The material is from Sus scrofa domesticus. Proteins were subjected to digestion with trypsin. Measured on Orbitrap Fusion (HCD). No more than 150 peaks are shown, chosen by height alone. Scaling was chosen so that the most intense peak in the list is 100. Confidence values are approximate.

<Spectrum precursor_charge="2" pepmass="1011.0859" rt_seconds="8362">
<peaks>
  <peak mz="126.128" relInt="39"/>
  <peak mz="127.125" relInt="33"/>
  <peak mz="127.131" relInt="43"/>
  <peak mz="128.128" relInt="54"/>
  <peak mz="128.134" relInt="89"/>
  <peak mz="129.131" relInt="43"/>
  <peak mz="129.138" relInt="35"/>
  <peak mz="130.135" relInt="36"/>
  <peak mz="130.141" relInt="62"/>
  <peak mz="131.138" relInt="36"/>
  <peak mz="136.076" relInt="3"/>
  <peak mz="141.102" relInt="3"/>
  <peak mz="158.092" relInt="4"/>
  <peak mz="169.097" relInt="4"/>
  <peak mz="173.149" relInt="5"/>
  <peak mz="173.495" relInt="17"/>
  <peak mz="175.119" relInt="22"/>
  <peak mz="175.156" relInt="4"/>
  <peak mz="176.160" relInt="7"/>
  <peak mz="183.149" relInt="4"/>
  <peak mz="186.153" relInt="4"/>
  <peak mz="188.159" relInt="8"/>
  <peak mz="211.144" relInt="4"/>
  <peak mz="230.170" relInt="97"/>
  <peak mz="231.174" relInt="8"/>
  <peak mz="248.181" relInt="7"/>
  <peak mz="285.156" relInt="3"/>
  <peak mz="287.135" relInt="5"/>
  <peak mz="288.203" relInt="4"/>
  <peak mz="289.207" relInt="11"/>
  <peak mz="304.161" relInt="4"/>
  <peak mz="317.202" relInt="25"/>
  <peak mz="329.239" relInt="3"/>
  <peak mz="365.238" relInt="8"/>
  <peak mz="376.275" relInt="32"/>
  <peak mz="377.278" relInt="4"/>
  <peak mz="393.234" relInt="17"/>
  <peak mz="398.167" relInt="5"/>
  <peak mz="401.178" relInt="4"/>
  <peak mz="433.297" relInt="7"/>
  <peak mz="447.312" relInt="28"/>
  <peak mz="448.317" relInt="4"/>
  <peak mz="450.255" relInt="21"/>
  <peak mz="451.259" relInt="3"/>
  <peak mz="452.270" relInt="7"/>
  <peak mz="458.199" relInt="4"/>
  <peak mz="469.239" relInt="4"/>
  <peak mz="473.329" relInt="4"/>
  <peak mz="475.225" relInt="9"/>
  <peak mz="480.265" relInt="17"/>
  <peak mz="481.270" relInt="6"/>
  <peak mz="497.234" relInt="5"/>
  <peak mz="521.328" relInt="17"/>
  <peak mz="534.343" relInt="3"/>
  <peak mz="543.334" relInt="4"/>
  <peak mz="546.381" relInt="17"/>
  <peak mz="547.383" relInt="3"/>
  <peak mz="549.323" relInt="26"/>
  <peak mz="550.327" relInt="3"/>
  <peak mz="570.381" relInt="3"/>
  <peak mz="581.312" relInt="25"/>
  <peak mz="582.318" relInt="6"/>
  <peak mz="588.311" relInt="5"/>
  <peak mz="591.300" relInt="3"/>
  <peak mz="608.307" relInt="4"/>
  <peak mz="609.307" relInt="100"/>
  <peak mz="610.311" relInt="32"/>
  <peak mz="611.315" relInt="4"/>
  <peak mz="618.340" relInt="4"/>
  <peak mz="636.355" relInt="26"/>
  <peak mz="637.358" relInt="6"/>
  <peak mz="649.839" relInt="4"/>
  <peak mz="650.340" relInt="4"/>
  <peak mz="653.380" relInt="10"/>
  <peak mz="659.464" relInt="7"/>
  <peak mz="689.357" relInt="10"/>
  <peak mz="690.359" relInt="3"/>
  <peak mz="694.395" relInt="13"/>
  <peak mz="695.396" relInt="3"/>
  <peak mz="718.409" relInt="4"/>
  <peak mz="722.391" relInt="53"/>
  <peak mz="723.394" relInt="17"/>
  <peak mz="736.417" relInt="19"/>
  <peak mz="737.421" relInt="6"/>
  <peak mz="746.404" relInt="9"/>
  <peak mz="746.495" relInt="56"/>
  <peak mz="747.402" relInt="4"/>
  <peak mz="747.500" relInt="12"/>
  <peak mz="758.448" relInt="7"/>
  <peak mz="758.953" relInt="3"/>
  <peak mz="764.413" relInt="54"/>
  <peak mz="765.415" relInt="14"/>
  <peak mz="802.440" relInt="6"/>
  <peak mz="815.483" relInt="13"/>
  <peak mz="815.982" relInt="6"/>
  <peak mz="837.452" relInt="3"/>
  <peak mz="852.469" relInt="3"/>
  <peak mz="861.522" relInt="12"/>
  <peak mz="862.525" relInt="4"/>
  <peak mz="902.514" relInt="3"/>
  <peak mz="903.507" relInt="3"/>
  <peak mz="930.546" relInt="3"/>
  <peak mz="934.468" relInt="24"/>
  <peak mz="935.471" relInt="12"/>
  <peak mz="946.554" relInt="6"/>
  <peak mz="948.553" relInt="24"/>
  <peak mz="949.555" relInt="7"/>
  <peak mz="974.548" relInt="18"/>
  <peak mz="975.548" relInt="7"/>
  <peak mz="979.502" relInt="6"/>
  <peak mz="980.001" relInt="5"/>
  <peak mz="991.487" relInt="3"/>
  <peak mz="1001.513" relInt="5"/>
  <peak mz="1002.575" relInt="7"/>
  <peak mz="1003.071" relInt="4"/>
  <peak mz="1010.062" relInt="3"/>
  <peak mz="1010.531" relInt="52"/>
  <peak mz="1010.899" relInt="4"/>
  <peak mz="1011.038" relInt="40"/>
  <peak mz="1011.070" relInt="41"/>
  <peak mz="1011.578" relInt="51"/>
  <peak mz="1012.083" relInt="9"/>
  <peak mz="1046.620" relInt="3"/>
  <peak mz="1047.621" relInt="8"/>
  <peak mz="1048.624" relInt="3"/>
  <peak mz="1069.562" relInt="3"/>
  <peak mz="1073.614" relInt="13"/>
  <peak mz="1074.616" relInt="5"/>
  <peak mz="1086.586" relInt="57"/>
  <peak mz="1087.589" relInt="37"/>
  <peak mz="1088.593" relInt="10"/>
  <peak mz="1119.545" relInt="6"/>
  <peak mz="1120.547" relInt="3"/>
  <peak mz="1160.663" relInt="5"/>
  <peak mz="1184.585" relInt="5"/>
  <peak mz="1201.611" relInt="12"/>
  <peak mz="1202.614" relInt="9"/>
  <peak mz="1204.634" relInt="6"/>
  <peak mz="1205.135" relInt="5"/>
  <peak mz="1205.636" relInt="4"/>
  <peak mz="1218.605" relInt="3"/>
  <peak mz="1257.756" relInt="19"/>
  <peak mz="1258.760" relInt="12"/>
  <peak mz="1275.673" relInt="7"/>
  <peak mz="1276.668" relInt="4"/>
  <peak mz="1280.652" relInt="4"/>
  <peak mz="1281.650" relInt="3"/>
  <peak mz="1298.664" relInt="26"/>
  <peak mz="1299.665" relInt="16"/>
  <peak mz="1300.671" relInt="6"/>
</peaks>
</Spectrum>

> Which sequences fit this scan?
(+229.16)-YGVSQPLVSN(+0.98)SIVAK(+229.16) (confidence 99%)

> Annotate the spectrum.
{"126.128": "reporter", "127.125": "reporter", "127.131": "reporter", "128.128": "reporter", "128.134": "reporter", "129.131": "reporter", "129.138": "reporter", "130.135": "reporter", "130.141": "reporter", "131.138": "reporter", "136.076": "immonium Y", "230.170": "cleaved tag", "231.174": "cleaved tag isotope", "365.238": "a1", "376.275": "y1", "377.278": "y1 isotope", "393.234": "b1", "447.312": "y2", "448.317": "y2 isotope", "450.255": "b2", "451.259": "b2 isotope", "521.328": "a3", "546.381": "y3", "547.383": "y3 isotope", "549.323": "b3", "550.327": "b3 isotope", "618.340": "b4-H2O", "636.355": "b4", "637.358": "b4 isotope", "659.464": "y4", "736.417": "a5", "737.421": "a5 isotope", "746.404": "b5-H2O", "746.495": "y5", "747.402": "b5-H2O isotope", "747.500": "y5 isotope", "764.413": "b5", "765.415": "b5 isotope", "861.522": "y6", "862.525": "y6 isotope", "930.546": "y7-H2O", "946.554": "a7", "948.553": "y7", "949.555": "y7 isotope", "974.548": "b7", "975.548": "b7 isotope", "1002.575": "p-NH3^2+", "1003.071": "p-NH3^2+ isotope", "1047.621": "y8", "1048.624": "y8 isotope", "1073.614": "b8", "1074.616": "b8 isotope", "1257.756": "y10", "1258.760": "y10 isotope", "1275.673": "b10", "1276.668": "b10 isotope"}

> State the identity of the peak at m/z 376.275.
At m/z 376.275: y1, corresponding to the last residue (K), charge 1+.